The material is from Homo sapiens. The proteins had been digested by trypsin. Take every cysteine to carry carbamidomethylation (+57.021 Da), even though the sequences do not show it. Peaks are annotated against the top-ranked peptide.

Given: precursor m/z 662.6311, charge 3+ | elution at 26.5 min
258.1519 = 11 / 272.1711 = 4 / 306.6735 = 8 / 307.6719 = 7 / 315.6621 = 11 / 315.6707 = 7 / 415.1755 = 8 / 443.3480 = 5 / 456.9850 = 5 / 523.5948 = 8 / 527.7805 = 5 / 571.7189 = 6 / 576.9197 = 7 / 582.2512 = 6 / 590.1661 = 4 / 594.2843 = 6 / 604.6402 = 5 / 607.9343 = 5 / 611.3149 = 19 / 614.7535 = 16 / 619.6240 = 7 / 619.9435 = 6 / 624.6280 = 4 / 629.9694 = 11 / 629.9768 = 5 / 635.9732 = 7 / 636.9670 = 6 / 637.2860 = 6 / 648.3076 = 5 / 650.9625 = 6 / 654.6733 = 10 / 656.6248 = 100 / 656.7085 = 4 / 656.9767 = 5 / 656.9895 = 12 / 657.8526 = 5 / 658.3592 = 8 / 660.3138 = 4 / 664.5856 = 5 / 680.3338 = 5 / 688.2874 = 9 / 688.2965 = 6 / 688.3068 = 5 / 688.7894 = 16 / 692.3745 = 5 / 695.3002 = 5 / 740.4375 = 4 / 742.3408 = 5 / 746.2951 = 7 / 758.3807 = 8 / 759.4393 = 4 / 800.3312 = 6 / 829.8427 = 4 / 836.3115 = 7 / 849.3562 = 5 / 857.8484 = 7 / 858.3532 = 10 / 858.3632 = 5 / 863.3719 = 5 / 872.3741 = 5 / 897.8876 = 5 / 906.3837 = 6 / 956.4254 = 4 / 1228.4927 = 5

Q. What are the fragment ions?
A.
- 272.1711: y2
- 258.1519: y4++
- 315.6707: y5++
- 1228.4927: y9
- 614.7535: y9++
- 688.2874: y10++
- 872.3741: y13++
- 611.3149: b5
- 758.3807: b6
- 857.8484: b13++
- 906.3837: b14++
- 742.3408: y6-NH3
- 863.3719: y13-H2O++
- 594.2843: b5-NH3
- 849.3562: b13-NH3++
- 629.9694: precursor-H3PO4+++
- 656.6248: precursor-H2O+++
- 858.3532: b13++ isotope

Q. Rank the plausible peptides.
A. ELPRDFPY[+79.9663]EEDSRPR
Assignment confidence: 0.99